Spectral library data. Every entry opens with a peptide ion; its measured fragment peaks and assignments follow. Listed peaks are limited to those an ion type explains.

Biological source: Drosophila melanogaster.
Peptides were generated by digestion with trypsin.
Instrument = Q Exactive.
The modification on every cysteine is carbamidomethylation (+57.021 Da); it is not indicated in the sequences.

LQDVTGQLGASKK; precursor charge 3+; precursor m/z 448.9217
(101.071; 212) "imm Q"
(129.102; 1000) "y1-H2O"
(130.086; 493) "y1-NH3"
(147.113; 621) "y1"
(225.123; 153) "b2-NH3"
(242.151; 262) "b2"
(357.178; 119) "b3"
(362.242; 104) "y3"
(445.258; 169) "y9^2+"
(456.250; 97) "b4"
(490.297; 723) "y5"
(552.302; 203) "y11^2+"
(603.380; 298) "y6"
(607.330; 96) "y12-H2O^2+"
(607.823; 114) "y12-NH3^2+"
(608.329; 121) "y12-NH3^2+ 13C"
(788.454; 220) "y8"
(889.509; 334) "y9"
Est. probability: 99%

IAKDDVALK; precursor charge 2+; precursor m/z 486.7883
(72.081; 204) "imm V"
(84.081; 303) "imm K-NH3"
(86.097; 901) "imm L/I"
(129.102; 1000) "y1-H2O"
(130.086; 123) "y1-NH3"
(147.112; 271) "y1"
(157.133; 160) "a2"
(185.128; 110) "b2"
(260.196; 190) "y2"
(386.213; 83) "y7-NH3^2+"
(394.727; 162) "y7^2+"
(430.248; 198) "y8^2+"
(642.342; 48) "b6"
(660.354; 127) "y6"
(713.379; 54) "b7"
(788.451; 168) "y7"
(859.487; 132) "y8"
Est. probability: 99%

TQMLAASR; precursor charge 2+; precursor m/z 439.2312
(74.061; 675) "a1"
(84.045; 268) "imm Q-NH3"
(86.097; 514) "imm L/I"
(101.071; 83) "imm Q"
(104.053; 98) "imm M"
(175.119; 295) "y1"
(202.119; 70) "a2"
(212.104; 88) "b2-H2O"
(230.113; 715) "b2"
(316.165; 66) "y3-NH3"
(333.190; 103) "y3"
(361.153; 84) "b3"
(379.702; 96) "y7-H2O^2+"
(387.199; 56) "y4-NH3"
(404.224; 330) "y4"
(430.221; 48) "precursor-H2O^2+"
(517.310; 409) "y5"
(648.350; 1000) "y6"
(759.380; 56) "y7-NH3"
Est. probability: 99%

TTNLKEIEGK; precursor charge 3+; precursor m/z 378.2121
(84.045; 314) "imm E-H2O"
(84.081; 625) "imm K-NH3"
(86.097; 1000) "imm L/I"
(87.056; 88) "imm N"
(102.055; 144) "imm E"
(129.102; 756) "y1-H2O"
(130.086; 509) "y1-NH3"
(147.113; 310) "y1"
(175.105; 142) "a2"
(186.124; 59) "y2-H2O"
(203.103; 69) "b2"
(204.134; 348) "y2"
(315.166; 98) "y3-H2O"
(333.176; 72) "y3"
(352.202; 48) "y6^2+"
(408.744; 58) "y7^2+"
(446.264; 82) "y4"
(465.763; 75) "y8^2+"
(507.779; 56) "y9-NH3^2+"
(516.290; 152) "y9^2+"
(575.302; 163) "y5"
(703.401; 129) "y6"
(816.483; 79) "y7"
Est. probability: 99%

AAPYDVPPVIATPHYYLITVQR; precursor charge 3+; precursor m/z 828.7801
(294.180; 133) "int. VPP"
(376.150; 658) "int. PYD"
(475.218; 184) "int. PYDV"
(478.303; 68) "int. PPVIA"
(503.292; 56) "y4"
(572.272; 44) "int. PYDVP"
(579.350; 108) "int. PPVIAT"
(589.299; 39) "a6"
(616.377; 33) "y5"
(617.289; 35) "b6"
(645.350; 43) "y10^2+"
(885.998; 86) "y15^2+"
(886.497; 114) "y15^2+ 13C"
(892.525; 54) "y7"
(925.520; 75) "y16-H2O^2+"
(934.525; 1000) "y16^2+"
(984.058; 42) "y17^2+"
(1055.590; 78) "y8"
(1289.700; 316) "y10"
(1390.760; 98) "y11"
(1461.793; 117) "y12"
(1574.874; 48) "y13"
(1575.874; 59) "y13 13C"
(1770.996; 43) "y15"
(1771.999; 67) "y15 13C"
Est. probability: 99%